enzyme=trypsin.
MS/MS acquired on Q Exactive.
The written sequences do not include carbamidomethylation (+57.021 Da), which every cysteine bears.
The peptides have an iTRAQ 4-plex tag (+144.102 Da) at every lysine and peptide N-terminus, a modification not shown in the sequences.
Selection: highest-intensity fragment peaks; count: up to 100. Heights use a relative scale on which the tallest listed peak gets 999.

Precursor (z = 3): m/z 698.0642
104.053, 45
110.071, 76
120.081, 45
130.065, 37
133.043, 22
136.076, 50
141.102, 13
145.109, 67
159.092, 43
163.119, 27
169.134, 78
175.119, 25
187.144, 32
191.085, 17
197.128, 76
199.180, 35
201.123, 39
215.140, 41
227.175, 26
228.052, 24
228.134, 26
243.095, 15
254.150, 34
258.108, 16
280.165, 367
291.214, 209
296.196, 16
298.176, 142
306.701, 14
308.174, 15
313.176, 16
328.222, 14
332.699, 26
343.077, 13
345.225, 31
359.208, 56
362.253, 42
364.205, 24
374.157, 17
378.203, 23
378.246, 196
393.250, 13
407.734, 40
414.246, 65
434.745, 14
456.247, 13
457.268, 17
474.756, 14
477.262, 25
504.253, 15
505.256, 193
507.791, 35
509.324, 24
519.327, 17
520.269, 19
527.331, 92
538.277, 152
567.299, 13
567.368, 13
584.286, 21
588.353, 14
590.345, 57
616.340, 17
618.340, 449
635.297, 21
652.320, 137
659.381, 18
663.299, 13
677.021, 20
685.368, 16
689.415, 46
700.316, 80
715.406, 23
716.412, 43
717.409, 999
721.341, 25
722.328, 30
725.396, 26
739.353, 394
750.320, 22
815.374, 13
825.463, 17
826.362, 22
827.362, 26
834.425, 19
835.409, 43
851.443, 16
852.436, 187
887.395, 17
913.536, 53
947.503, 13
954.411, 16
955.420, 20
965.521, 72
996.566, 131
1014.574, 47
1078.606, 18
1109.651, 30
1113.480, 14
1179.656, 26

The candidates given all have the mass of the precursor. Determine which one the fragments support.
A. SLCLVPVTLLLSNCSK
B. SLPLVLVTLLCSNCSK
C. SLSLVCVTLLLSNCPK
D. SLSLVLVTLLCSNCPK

Answer: A
Matches among the b and y ions: 15 for A, 6 for B, 2 for C and 2 for D.

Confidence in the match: 99%
Annotation: [(133.043, "immonium C(cam)"), (145.109, "whole tag"), (169.134, "internal-VP-CO"), (187.144, "internal-TL-CO"), (197.128, "internal-VP"), (199.180, "internal-LL-CO"), (201.123, "internal-VT"), (215.140, "internal-TL"), (227.175, "internal-LL"), (280.165, "internal-PVT-H2O"), (291.214, "y1"), (296.196, "internal-VPV"), (298.176, "internal-PVT"), (328.222, "internal-TLL"), (345.225, "b2"), (378.246, "y2"), (477.262, "a3"), (505.256, "b3"), (520.269, "y3-H2O"), (538.277, "y3"), (590.345, "a4"), (618.340, "b4"), (635.297, "y4-NH3"), (652.320, "y4"), (689.415, "a5"), (717.409, "b5"), (721.341, "y5-H2O"), (722.328, "y5-NH3"), (739.353, "y5"), (834.425, "y6-H2O"), (835.409, "y6-NH3"), (852.436, "y6"), (913.536, "b7"), (947.503, "y7-H2O"), (965.521, "y7"), (996.566, "b8-H2O"), (1014.574, "b8"), (1078.606, "y8"), (1109.651, "b9-H2O"), (1179.656, "y9")]